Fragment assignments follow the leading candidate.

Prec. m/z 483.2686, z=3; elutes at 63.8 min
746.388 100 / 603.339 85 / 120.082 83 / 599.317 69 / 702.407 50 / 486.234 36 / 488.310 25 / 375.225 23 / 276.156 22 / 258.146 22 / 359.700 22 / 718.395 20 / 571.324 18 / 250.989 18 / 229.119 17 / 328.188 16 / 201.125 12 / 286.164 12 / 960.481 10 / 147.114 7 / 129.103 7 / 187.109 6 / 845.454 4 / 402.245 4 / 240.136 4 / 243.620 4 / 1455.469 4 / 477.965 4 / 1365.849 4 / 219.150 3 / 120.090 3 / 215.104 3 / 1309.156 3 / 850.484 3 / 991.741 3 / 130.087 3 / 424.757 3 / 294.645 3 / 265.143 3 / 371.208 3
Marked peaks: 147.11 is y1 +K, 276.16 is y2 +E, 375.23 is y3 +V, 488.31 is y4 +L, 603.34 is y5 +D, 702.41 is y6 +V, 215.10 is b2 +DV, 371.21 is b3 +R, 486.23 is b4 +D, 243.62 is b4 2+, 599.32 is b5 +L, 746.39 is b6 +F, 845.45 is b7 +V, 960.48 is b8 +D, 129.10 is y1-H2O, 130.09 is y1-NH3, 258.15 is y2-H2O, 187.11 is a2, 571.32 is a5, 718.40 is a6, 201.13 is internal DL-CO, 229.12 is internal DL, 328.19 is internal VDL, 120.08 is imm. F
Suggested sequence: DVRDLFVDLVEK, 99%
Precursor error: +8.4 ppm
Share of listed intensity explained: 87%
Bonds covered: 10 of 11
Source protein: Acidic fibroblast growth factor intracellular-binding protein (FIBP, O43427)
Residues: 298-309
Taxon: Homo sapiens

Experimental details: Taxonomy: Homo sapiens. The protease here was trypsin. For these spectra the fragmentation method was HCD.